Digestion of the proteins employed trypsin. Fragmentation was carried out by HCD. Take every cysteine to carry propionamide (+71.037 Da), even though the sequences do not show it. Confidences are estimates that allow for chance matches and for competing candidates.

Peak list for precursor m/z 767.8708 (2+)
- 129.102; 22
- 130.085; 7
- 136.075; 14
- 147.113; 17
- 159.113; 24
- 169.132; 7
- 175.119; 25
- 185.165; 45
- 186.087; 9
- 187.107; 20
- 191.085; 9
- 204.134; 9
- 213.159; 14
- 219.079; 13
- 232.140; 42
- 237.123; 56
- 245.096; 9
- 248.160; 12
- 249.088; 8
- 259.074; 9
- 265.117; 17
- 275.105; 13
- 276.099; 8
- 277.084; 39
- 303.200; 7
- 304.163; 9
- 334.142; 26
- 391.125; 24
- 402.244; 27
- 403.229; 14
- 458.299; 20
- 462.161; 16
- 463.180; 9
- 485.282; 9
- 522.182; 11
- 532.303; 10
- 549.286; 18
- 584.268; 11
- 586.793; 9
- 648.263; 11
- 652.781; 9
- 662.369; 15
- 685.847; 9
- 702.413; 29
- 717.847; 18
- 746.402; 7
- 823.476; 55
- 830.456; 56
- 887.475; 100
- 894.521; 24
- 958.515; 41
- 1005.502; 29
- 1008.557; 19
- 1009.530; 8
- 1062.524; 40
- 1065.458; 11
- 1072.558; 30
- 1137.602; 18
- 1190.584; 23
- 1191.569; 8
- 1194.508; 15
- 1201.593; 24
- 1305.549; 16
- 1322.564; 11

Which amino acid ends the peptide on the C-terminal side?
That is arginine (R).

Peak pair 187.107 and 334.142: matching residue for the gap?
Spacing 147.035 -> methionine (M) with oxidation, residue mass 147.035.

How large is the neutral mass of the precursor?
Using (m/z − 1.00728) × 2, the mass is 1533.727 Da.

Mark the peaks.
887.475 y9, 830.456 y8, 823.476 y9-CH4SO, 232.140 y2, 958.515 y10, 1072.558 y11, 402.244 y4, 334.142 b3, 175.119 y1, 1201.593 y12, 159.113 a2, 391.125 internal M(ox)EN, 187.107 b2, 1008.557 y11-CH4SO, 1137.602 y12-CH4SO, 549.286 y5, 462.161 internal M(ox)ENA, 662.369 y6, 648.263 b6, 584.268 b6-CH4SO, 485.282 y5-CH4SO, 463.180 b4

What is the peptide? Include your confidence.
SVM(ox)ENAGPALM(ox)GIGR - 99%